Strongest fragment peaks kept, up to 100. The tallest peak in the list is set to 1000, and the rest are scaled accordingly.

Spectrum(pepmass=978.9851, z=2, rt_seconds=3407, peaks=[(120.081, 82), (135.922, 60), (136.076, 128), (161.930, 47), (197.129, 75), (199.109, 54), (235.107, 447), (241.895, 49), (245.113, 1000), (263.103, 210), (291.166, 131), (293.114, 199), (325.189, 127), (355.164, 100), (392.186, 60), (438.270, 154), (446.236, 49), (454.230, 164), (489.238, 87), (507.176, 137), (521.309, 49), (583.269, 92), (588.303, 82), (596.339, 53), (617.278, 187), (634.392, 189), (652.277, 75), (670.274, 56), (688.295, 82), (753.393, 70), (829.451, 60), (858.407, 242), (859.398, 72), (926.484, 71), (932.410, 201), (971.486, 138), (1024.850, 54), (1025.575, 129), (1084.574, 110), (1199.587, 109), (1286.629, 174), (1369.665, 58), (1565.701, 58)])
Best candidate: YEVPVPLNIPSMPSSTPE (fairly confident, 90%)
Modified residues: none
Bond coverage: 7 of 17
Source protein: Maltase-glucoamylase (MGAM, O43451)
Ions assigned: {"Y immonium": 136.076, "y2": 245.113, "b2": 293.114, "internal PLN": 325.189, "b3": 392.186, "internal PLNI": 438.270, "b4": 489.238, "internal PVPLN": 521.309, "b5": 588.303, "y6": 617.278, "internal PVPLNI": 634.392, "y9": 932.410, "b9": 1025.575, "y13": 1369.665}

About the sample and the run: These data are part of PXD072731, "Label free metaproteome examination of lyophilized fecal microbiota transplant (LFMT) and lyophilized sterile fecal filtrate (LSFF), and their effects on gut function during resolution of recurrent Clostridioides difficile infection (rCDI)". Species of origin: Homo sapiens. Enzyme used for proteolysis: trypsin. The peptide ions were fragmented by HCD; the mass spectrometer was Orbitrap Exploris 480.